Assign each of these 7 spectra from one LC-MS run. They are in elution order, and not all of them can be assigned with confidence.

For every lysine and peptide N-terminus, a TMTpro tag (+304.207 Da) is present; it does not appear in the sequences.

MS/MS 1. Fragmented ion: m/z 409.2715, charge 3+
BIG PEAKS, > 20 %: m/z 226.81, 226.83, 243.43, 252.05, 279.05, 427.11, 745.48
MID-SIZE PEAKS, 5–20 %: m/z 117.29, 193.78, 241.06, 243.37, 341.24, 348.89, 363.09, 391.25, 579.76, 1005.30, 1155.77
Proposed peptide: no confident match
Observed mass: 1224.793 Da

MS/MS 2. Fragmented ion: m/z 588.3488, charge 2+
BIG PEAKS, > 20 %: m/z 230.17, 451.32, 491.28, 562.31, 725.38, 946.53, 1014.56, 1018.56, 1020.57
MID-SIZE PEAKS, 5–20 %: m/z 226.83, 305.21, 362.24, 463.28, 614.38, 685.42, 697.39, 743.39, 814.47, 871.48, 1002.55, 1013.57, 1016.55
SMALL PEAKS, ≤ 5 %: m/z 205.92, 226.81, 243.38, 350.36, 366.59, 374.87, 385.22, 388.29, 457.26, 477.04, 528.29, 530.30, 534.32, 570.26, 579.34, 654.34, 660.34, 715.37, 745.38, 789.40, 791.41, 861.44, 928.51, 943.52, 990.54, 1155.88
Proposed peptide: no reliable match
Observed mass: 1174.683 Da

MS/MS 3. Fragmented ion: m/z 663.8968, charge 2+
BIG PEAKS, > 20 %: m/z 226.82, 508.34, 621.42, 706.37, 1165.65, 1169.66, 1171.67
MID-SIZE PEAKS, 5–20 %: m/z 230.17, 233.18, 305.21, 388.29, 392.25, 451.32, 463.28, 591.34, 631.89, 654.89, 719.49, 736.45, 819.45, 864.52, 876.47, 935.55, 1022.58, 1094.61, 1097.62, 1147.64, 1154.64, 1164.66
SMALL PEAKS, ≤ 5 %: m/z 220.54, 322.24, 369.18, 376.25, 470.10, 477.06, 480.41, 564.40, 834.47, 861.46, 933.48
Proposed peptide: SAQDLGK [95%]
Modified residues: only the fixed ones | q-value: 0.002 | Observed mass: 1325.779 Da
What each peak is: 706.37 b4 | 508.34 y2 | 621.42 y3 | 819.45 b5 | 392.25 b1 | 305.21 tag ion | 463.28 b2 | 451.32 y1 | 736.45 y4 | 654.89 prec-H2O(2+) | 876.47 b6 | 591.34 b3 | 935.55 y6 | 864.52 y5

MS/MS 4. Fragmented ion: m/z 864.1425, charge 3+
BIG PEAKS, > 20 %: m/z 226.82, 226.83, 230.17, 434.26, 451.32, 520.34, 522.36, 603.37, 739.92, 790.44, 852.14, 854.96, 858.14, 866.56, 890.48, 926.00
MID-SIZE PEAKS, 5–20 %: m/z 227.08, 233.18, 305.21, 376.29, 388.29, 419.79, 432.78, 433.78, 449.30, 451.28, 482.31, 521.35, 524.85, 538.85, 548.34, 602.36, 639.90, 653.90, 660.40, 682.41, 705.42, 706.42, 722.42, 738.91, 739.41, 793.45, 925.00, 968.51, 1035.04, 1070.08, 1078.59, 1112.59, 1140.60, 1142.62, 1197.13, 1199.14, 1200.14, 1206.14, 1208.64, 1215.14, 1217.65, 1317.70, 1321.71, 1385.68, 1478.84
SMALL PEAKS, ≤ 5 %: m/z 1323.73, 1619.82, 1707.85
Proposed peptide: EKPLDM(+15.99)GDTEAAWAK [30%]
Observed mass: 2589.406 Da
What each peak is: 522.36 y2 | 451.32 y1 | 858.14 prec-H2O(3+) | 434.26 b1 | 866.56 b2 | 305.21 tag ion | 538.85 b4(2+) | 433.78 b2(2+) | 482.31 b3(2+) | 1070.08 y14-H2O(2+)

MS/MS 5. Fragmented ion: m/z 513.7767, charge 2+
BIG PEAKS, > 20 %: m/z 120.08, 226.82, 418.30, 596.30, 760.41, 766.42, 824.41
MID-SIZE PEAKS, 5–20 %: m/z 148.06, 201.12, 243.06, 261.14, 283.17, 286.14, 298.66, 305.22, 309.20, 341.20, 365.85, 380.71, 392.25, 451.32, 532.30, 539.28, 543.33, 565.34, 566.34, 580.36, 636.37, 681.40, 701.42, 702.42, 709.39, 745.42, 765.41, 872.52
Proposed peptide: SM(+15.99)GIDIA [65%]
Observed mass: 1025.539 Da
What each peak is: 596.30 b3 | 760.41 b5-CH4SO | 824.41 b5 | 539.28 b2 | 392.25 b1 | 532.30 b3-CH4SO | 305.22 tag ion | 681.40 a4 | 709.39 b4 | 286.14 internal GID

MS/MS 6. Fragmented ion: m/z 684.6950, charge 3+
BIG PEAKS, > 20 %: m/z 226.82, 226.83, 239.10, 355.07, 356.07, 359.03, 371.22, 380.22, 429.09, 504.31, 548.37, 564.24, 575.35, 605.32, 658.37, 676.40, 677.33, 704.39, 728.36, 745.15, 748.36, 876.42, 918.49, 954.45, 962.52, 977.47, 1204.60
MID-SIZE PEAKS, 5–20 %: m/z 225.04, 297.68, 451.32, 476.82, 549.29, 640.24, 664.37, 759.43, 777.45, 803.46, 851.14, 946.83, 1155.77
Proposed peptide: no confident match
Observed mass: 2051.063 Da

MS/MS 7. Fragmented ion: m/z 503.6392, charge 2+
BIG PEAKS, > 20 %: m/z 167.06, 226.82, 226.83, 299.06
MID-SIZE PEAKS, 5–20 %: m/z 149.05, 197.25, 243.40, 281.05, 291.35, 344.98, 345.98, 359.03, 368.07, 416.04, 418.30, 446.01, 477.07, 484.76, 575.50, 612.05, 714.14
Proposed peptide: no reliable match
Observed mass: 1005.264 Da

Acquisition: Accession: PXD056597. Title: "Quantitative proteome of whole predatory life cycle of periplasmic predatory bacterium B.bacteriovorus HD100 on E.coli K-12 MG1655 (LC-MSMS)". The sample analysed here came from Bdellovibrio bacteriovorus HD100. Peptides were generated by digestion with trypsin. MS/MS acquired on Orbitrap Fusion Lumos.